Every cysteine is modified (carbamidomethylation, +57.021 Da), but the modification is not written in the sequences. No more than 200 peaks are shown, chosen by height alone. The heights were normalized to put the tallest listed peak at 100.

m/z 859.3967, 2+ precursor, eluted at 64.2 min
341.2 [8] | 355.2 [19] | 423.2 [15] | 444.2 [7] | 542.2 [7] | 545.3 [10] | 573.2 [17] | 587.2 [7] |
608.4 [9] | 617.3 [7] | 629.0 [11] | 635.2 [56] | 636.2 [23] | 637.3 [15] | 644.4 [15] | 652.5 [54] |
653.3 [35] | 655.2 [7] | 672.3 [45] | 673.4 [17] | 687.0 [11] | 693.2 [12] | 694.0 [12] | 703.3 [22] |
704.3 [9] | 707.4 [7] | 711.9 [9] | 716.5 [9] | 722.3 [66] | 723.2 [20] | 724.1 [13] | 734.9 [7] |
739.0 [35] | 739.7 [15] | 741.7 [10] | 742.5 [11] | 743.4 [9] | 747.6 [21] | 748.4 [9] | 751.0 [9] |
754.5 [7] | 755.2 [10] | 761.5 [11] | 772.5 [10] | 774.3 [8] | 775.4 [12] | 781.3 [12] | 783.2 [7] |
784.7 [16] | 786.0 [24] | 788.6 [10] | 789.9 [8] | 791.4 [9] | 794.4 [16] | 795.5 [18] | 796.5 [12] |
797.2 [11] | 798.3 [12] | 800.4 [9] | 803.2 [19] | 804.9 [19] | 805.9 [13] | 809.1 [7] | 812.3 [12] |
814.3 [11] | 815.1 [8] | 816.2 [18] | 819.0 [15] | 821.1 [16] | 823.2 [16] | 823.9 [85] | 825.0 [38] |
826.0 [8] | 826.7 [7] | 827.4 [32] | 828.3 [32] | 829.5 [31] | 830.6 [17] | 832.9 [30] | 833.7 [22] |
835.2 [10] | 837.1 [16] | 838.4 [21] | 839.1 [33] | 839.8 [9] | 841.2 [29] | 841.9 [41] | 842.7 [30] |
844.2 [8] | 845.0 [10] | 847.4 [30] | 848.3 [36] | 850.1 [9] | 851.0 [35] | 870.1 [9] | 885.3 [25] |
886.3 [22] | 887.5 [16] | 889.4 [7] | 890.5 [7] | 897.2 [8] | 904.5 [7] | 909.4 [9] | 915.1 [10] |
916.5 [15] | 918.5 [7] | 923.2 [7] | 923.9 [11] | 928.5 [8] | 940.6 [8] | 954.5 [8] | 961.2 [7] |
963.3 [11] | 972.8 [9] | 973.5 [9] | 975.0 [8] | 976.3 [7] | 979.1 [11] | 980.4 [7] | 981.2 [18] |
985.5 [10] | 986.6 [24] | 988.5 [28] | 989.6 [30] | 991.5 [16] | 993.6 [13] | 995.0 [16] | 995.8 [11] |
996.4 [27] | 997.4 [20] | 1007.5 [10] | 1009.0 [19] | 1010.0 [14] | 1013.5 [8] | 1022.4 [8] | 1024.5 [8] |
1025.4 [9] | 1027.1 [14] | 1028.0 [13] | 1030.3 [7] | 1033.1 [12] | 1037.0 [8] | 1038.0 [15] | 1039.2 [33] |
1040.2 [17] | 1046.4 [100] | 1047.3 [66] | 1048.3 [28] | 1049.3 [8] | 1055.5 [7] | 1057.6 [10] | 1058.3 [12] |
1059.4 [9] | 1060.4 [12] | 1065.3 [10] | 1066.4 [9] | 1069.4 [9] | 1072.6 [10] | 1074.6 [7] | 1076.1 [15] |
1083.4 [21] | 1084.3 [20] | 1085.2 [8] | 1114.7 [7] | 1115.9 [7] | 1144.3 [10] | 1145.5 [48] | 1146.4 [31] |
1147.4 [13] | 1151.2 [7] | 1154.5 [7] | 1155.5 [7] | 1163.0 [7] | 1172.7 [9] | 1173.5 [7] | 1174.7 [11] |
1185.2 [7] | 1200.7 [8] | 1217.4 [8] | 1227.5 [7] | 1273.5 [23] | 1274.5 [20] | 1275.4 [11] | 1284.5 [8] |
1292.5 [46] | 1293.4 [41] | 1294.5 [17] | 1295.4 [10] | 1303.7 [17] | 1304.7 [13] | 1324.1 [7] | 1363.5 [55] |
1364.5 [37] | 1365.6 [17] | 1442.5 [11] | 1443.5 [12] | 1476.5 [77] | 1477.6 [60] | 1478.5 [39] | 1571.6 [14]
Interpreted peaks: none
Proposed sequence: unknown
Neutral mass: 1716.779 Da

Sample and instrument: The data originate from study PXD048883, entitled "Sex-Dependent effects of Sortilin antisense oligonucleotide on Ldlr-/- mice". organism=Mus musculus. Recorded for this sample: material: aortic arch; genotype: Ldlr knockout; medium: high-fat diet; time: 15 weeks of treatment; treatment: control antisense oligonucleotide (ASO-CT). The peptides come from proteins digested with trypsin. The spectra come from Orbitrap Fusion Lumos, and fragmentation was by CID. Fragments were measured at unit resolution, so match them within 0.5 m/z.